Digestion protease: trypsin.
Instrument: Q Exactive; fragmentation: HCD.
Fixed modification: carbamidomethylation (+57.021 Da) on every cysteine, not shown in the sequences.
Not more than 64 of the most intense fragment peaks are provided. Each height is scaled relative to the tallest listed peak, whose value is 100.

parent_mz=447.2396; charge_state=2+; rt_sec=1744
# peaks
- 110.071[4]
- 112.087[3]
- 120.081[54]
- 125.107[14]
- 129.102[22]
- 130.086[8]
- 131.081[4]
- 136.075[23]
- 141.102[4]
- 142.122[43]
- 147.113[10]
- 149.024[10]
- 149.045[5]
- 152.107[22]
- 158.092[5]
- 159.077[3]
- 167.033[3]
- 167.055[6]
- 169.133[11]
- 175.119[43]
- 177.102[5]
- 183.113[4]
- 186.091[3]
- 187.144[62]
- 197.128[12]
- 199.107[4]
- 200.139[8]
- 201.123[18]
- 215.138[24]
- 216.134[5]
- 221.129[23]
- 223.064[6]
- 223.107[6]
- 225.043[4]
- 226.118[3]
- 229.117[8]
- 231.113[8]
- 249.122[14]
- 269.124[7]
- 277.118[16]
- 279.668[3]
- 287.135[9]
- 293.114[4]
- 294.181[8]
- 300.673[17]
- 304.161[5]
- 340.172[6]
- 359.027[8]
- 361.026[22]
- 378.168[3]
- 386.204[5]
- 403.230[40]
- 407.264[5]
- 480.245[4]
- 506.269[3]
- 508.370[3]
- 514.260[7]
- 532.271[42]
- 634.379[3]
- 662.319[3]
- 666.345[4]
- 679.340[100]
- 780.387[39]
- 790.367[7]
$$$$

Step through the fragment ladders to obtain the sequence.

For precursor m/z 447.2396 and charge 2+: neutral mass 892.465 Da.

y ions, from the C-terminus, starting at water plus a proton (19.018):
y1 175.119: +156.101 = R
y2 304.161: +129.042 = E
y3 403.230: +99.069 = V
y4 532.271: +129.041 = E
y5 679.340: +147.069 = F
y6 780.387: +101.047 = T
Beyond the last y ion, up to the whole peptide (MH+): 113.08 = L/I

Spectrum assigned to LTFEVER (calc. 892.465 Da). The ladders do not distinguish L from I.

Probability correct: 99%
Peak identities:
  679.340 y(5)
  187.144 a(2)
  120.081 immonium F
  175.119 y(1)
  532.271 y(4)
  403.230 y(3)
  780.387 y(6)
  215.138 b(2)
  221.129 internal TF-CO
  201.123 internal EV-CO
  277.118 internal FE
  249.122 internal TF
  197.128 b(2)-H2O
  287.135 y(2)-NH3
  231.113 internal TF-H2O
  229.117 internal EV
  514.260 y(4)-H2O
  340.172 y(5)^2
  304.161 y(2)
  386.204 y(3)-NH3
  158.092 y(1)-NH3
  662.319 y(5)-NH3
  112.087 immonium R-NH3
  378.168 internal TFE